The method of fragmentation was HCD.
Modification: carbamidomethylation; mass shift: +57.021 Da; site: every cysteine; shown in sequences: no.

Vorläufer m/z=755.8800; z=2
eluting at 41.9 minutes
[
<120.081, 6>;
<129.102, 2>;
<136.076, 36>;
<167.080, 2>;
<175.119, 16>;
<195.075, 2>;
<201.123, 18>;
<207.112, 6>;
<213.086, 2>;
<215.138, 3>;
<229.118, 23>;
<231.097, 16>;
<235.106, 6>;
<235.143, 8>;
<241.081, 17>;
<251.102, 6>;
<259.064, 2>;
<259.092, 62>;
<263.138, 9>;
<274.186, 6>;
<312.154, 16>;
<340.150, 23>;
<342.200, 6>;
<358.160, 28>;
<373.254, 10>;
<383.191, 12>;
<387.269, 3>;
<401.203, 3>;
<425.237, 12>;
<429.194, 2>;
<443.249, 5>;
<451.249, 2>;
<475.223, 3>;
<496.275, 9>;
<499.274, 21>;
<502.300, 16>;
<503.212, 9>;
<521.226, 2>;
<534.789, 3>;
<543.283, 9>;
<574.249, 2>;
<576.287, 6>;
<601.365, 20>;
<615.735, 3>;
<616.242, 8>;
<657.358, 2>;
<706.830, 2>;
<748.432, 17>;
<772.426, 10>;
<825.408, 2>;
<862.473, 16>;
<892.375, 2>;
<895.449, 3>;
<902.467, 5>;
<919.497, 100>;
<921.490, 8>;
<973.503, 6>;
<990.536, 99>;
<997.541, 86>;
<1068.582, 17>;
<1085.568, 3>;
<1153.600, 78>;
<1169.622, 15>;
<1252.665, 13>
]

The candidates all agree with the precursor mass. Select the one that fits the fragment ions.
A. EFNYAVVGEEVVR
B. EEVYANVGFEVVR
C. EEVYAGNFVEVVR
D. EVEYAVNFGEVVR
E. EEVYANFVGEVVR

Chosen: C (EEVYAGNFVEVVR). In terms of matched b and y ions, the counts are 4 for A, 11 for B, 14 for C, 10 for D and 11 for E.

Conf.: 0.99
Identified fragments:
mz,ion
120.08,imm(F)
136.08,imm(Y)
175.12,y1
201.12,int(EV-CO)
207.11,int(YA-CO)
229.12,int(EV)
231.10,a2
235.11,int(YA)
235.14,int(VY-CO)
241.08,b2-H2O
259.09,b2
263.14,int(VY)
274.19,y2
340.15,b3-H2O
358.16,b3
373.25,y3
451.25,y8-H2O++
502.30,y4
503.21,b4-H2O
521.23,b4
574.25,b5-H2O
601.37,y5
748.43,y6
862.47,y7
892.38,b8-H2O
902.47,y8-NH3
919.50,y8
973.50,y9-NH3
990.54,y9
1153.60,y10
1252.67,y11